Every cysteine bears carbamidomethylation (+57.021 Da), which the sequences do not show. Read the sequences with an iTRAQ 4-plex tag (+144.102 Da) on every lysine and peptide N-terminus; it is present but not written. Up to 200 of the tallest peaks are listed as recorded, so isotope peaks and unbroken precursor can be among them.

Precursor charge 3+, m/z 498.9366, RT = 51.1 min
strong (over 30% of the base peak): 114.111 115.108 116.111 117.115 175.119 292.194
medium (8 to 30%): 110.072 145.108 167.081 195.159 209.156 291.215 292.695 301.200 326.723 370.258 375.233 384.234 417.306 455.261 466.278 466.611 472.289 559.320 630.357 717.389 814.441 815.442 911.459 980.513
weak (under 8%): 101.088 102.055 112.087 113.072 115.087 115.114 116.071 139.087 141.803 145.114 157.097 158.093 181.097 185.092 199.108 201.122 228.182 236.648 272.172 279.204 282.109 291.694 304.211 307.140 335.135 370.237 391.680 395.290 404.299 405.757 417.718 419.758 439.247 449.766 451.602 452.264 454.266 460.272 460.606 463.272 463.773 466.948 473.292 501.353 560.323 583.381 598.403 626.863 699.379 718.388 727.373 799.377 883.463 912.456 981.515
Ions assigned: 175.119 y1 +R; 375.233 y3 +TV; 472.289 y4 +P; 236.648 y4++; 559.320 y5 +S; 630.357 y6 +A; 717.389 y7 +S; 814.441 y8 +P; 417.306 b1 +K; 209.156 b1++; 158.093 y1-NH3; 455.261 y4-NH3; 699.379 y7-H2O; 883.463 y9-H3PO4; 980.513 y10-H3PO4; 583.381 b3-H3PO4; 292.194 b3-H3PO4++; 384.234 b5-H3PO4++; 419.758 b6-H3PO4++; 463.272 b7-H3PO4++; 466.278 p-H3PO4+++; 157.097 internal PS-CO; 167.081 internal PS-H2O; 181.097 internal PT-H2O; 185.092 internal PS; 199.108 internal PT; 201.122 internal TV; 112.087 imm. R-NH3; 145.108 whole tag; 114.111 tag reporter; 115.108 tag reporter; 115.114 tag reporter; 116.111 tag reporter; 117.115 tag reporter; 292.695 b3-H3PO4++ 13C; 463.773 b7-H3PO4++ 13C; 466.611 p-H3PO4+++ 13C; 466.948 p-H3PO4+++ 13C2; 473.292 y4 13C; 560.323 y5 13C; 718.388 y7 13C; 815.442 y8 13C; 981.515 y10-H3PO4 13C
Candidate: KPS(ph)PSASPTVR
Est. probability: 99%
Modified residues: phosphorylation on S3; Precursor mass error: +2.2 ppm; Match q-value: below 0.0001; From protein: MICAL-like protein 1 (Micall1, Q8BGT6); Protein's organism: Mus musculus

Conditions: The sample analysed here came from Mus musculus. Recorded for this sample: material: primary astrocytes; extract: singly phosphorylated peptides; fraction: 2. The digest was prepared with trypsin. Spectra were acquired on Q Exactive.